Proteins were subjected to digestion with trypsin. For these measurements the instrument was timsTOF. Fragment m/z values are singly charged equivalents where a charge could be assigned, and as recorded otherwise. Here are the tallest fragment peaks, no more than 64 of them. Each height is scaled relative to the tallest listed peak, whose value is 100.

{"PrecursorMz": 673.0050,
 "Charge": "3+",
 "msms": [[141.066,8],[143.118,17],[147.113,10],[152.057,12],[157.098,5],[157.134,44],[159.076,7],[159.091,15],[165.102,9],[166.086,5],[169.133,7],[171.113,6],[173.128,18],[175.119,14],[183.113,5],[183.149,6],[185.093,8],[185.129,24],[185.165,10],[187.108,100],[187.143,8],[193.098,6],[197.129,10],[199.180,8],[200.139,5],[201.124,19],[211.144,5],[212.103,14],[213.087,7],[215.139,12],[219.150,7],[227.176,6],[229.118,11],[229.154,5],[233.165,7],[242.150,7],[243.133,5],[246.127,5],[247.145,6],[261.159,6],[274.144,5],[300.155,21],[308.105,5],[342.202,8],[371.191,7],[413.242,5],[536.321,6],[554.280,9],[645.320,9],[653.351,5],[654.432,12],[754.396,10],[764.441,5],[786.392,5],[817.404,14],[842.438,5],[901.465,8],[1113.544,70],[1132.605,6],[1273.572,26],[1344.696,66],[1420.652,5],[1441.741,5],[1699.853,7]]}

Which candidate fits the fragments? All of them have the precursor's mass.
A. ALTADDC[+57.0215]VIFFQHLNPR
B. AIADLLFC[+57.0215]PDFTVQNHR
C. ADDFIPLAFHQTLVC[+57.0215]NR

B
Matches (b and y ions) = 2 for A, 10 for B and 1 for C.

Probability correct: 98%
Fragment ions: a2 at 157.134; y1 at 175.119; b2 at 185.129; internal IAD at 300.155; internal DLL at 342.202; b4 at 371.191; internal IADL at 413.242; y4 at 554.280; y5 at 653.351; y6 at 754.396; y7 at 901.465; y9 at 1113.544; y10 at 1273.572; y11 at 1420.652